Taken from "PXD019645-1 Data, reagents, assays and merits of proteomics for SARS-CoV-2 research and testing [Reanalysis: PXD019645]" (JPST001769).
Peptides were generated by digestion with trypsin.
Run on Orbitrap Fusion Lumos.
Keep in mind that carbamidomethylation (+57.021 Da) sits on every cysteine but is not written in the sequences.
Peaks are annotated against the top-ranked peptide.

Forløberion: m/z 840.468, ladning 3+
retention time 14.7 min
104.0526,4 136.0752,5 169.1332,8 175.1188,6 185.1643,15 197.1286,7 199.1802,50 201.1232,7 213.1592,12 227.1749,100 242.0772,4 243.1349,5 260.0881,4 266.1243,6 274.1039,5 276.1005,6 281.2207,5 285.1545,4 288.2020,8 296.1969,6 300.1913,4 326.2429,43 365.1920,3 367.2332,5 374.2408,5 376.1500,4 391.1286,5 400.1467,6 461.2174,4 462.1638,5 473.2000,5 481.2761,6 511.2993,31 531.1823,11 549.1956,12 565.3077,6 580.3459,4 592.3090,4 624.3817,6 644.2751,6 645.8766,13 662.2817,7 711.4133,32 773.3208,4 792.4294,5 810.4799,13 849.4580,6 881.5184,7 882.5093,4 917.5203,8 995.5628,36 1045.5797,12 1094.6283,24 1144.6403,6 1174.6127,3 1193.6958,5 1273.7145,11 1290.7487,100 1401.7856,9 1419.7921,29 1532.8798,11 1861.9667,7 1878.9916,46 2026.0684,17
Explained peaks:
y3 374.2408
y4 511.2993
y5 624.3817
y6 711.4133
y7 810.4799
y8 881.5184
y9 995.5628
y10 1094.6283
y11 1193.6958
y12 1290.7487
y12^2 645.8766
y13 1419.7921
y14 1532.8798
b2 227.1749
b3 326.2429
y12-17 1273.7145
y13-18 1401.7856
b19-17 1878.9916
a2 199.1802
int PV-28 169.1332
int LV-28 185.1643
int PV 197.1286
int IS 201.1232
int LV 213.1592
int DSG-18 242.0772
int IE 243.1349
int DSG 260.0881
int HQ 266.1243
int SAD 274.1039
int SGM 276.1005
int VNA 285.1545
int PVV 296.1969
int VIS 300.1913
int HQV 365.1920
int DSGM 391.1286
int PVVNA 481.2761
int PVVNAV 580.3459
M immonium 104.0526
Candidate peptides:
- ILVISADSGMIEPVVNAVSIHQVK 0.99
PTMs: none; Elemental formula: C112H191N29O34S; Calculated mass: 2518.3829 Da; Measured neutral mass: 2518.382 Da; Residues the ladder does not order: I4-M10, Q22-K24